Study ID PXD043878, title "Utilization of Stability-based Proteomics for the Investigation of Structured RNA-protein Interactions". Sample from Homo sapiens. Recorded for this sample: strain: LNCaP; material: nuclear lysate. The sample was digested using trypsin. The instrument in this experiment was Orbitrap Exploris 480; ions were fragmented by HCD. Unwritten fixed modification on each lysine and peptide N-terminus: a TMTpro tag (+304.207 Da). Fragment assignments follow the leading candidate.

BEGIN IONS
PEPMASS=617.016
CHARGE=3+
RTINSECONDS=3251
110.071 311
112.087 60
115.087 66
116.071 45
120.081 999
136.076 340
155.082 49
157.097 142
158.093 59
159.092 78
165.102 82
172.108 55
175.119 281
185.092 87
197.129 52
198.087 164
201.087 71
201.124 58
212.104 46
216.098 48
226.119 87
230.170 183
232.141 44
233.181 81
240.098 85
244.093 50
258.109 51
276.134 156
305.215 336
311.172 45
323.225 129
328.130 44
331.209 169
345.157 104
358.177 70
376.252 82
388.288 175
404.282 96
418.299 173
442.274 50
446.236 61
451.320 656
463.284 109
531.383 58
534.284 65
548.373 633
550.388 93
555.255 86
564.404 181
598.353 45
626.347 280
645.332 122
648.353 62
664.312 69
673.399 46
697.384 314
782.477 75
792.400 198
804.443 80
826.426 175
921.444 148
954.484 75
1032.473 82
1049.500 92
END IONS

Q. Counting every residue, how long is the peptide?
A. 11 residues.

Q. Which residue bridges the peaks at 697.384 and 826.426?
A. The step is 129.042; glutamate (E) has residue mass 129.043 and matches it.

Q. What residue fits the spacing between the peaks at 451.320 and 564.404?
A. Observed difference: 113.084. Matching residue: leucine or isoleucine (L/I). Residue mass: 113.084.

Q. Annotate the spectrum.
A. 136.076 (immonium Y); 305.215 (cleaved tag); 376.252 (b1+); 451.320 (y1+); 463.284 (b2+); 564.404 (y2+); 598.353 (a3+); 626.347 (b3+); 697.384 (b4+); 782.477 (y4+); 826.426 (b5+); 954.484 (b6+)

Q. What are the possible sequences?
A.
- ASYAEQLSMLK - confident, 99%

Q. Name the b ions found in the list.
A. b1, b2, b3, b4, b5 and b6.